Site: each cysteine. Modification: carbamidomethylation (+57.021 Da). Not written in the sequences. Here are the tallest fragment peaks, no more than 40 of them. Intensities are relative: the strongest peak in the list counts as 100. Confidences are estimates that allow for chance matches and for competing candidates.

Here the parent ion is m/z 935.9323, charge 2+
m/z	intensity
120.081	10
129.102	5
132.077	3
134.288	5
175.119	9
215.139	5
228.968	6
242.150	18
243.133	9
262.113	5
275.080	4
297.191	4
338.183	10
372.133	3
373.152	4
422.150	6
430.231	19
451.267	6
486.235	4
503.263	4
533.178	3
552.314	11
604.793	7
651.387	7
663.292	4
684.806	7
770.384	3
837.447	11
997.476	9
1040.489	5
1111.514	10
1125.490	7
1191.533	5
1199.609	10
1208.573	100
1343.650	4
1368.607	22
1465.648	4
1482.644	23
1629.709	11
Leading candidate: GAIFNCPNCGEVTIYR 99%
Elemental formula: C80H123N23O25S2
Theoretical neutral mass: 1869.8502 Da
Mass error: -0.1 ppm
Explained intensity: 75%
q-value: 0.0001
Observed mass: 1869.850 Da
Residues the ladder does not order: G1-I3, G10-E11
Annotation: 175.12 is y1 +R | 338.18 is y2 +Y | 451.27 is y3 +I | 552.31 is y4 +T | 651.39 is y5 +V | 837.45 is y7 +GE | 997.48 is y8 +C | 1111.51 is y9 +N | 1208.57 is y10 +P | 604.79 is y10^2 | 1368.61 is y11 +C | 684.81 is y11^2 | 1482.64 is y12 +N | 1629.71 is y13 +F | 242.15 is b3 +GAI | 503.26 is b5 +FN | 663.29 is b6 +C | 486.24 is b5-17 | 215.14 is internal TI | 275.08 is internal NC | 372.13 is internal NCP | 422.15 is internal FNC | 120.08 is immonium F

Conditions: Conditions of this sample: organism: Metallosphaera javensis; material: whole cells; treatment: none (host monoculture). The sample was digested using trypsin. MS2 spectra: HCD, acquired on Orbitrap Exploris 480.